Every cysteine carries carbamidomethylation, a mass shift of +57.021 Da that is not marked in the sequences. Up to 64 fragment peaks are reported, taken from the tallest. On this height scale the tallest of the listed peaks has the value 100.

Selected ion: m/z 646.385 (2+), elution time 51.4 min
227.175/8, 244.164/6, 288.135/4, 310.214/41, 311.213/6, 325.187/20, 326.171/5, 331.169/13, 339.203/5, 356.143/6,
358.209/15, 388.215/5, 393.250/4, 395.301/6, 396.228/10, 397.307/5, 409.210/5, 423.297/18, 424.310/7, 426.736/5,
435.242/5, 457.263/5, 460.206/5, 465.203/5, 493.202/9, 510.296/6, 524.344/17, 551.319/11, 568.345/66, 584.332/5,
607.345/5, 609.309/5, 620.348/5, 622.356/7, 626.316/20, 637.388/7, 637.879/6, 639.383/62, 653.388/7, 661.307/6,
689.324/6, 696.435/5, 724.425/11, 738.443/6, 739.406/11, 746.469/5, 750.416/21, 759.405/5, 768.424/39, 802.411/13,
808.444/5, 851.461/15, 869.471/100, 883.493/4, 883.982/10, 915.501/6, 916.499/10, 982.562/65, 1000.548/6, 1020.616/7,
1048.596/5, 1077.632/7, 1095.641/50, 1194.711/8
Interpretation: PVLITEAPLNPK
Chance of being right: 0.50
Also possible: PVLLTEAPLNPK (prob. 0.50)
The sequence fits with Ile and with Leu.
Precursor neutral mass: 1290.755 Da
Identified fragments (first sequence):
227.175/8 (internal LI), 244.164/6 (y2), 288.135/4 (unknown), 310.214/41 (b3), 311.213/6 (unknown), 325.187/20 (internal PLN), 326.171/5 (unknown), 331.169/13 (unknown), 339.203/5 (unknown), 356.143/6 (unknown),
358.209/15 (y3), 388.215/5 (unknown), 393.250/4 (unknown), 395.301/6 (a4), 396.228/10 (internal APLN), 397.307/5 (unknown), 409.210/5 (unknown), 423.297/18 (b4), 424.310/7 (unknown), 426.736/5 (unknown),
435.242/5 (y8^2), 457.263/5 (internal LITE), 460.206/5 (unknown), 465.203/5 (unknown), 493.202/9 (unknown), 510.296/6 (unknown), 524.344/17 (b5), 551.319/11 (y5-NH3), 568.345/66 (y5), 584.332/5 (unknown),
607.345/5 (unknown), 609.309/5 (unknown), 620.348/5 (unknown), 622.356/7 (y6-NH3), 626.316/20 (unknown), 637.388/7 (unknown), 637.879/6 (unknown), 639.383/62 (y6), 653.388/7 (b6), 661.307/6 (unknown),
689.324/6 (unknown), 696.435/5 (unknown), 724.425/11 (b7), 738.443/6 (unknown), 739.406/11 (unknown), 746.469/5 (unknown), 750.416/21 (y7-H2O), 759.405/5 (unknown), 768.424/39 (y7), 802.411/13 (unknown),
808.444/5 (unknown), 851.461/15 (y8-H2O), 869.471/100 (y8), 883.493/4 (unknown), 883.982/10 (unknown), 915.501/6 (unknown), 916.499/10 (unknown), 982.562/65 (y9), 1000.548/6 (unknown), 1020.616/7 (a10),
1048.596/5 (b10), 1077.632/7 (y10-H2O), 1095.641/50 (y10), 1194.711/8 (y11)

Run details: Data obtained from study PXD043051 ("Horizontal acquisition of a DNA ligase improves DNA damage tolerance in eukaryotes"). Biological source: Adineta vaga. Sample details: material: whole animal soluble protein extract. The protein sample was treated with trypsin for digestion. Spectrometer: timsTOF Pro.